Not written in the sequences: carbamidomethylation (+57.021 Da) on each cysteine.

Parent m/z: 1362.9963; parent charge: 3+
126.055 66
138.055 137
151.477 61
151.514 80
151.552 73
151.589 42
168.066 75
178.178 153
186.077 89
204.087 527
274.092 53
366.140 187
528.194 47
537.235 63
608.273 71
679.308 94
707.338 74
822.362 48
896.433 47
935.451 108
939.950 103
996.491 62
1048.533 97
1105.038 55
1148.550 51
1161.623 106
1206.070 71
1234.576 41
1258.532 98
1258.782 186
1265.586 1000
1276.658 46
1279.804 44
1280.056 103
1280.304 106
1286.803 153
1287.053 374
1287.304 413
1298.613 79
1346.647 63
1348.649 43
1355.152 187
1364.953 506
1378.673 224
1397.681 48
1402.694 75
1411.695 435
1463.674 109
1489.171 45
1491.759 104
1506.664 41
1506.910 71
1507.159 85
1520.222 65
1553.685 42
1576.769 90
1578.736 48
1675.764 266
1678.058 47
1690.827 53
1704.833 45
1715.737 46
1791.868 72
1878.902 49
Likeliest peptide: AYSGSQIDILIDQGKDDEFLSN(+0.98)GQLLPDNFIAACTEK - 0.95
PTMs: deamidation on N22 | Calculated mass: 4085.9416 Da | Bonds covered: 18 of 36 | Precursor neutral mass: 4085.967 Da
Assignments:
1265.586: y11
1411.695: b26 2+
1378.673: y12
1355.152: b25 2+
1463.674: y26 2+
935.451: b9
1161.623: b11
1491.759: y13
939.950: y17 2+
1048.533: b10
679.308: y6
1576.769: y28 2+
1298.613: b24 2+
1402.694: b26-H2O 2+
707.338: b7
1791.868: y16
1206.070: b22 2+
608.273: y5
1520.222: y27 2+
537.235: y4
1346.647: b25-NH3 2+
996.491: y18 2+
1105.038: b20 2+
1690.827: y30 2+
1148.550: b21 2+
1878.902: y17
822.362: b8
896.433: y16 2+
1276.658: b12
1704.833: b16
1234.576: b23 2+

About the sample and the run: Sample details: organism: Mus musculus; material: brain; treatment: untreated; extract: MAX glycopeptide enrichment. Protease for the digest: trypsin. Acquisition details: instrument Orbitrap Fusion Lumos, fragmentation HCD.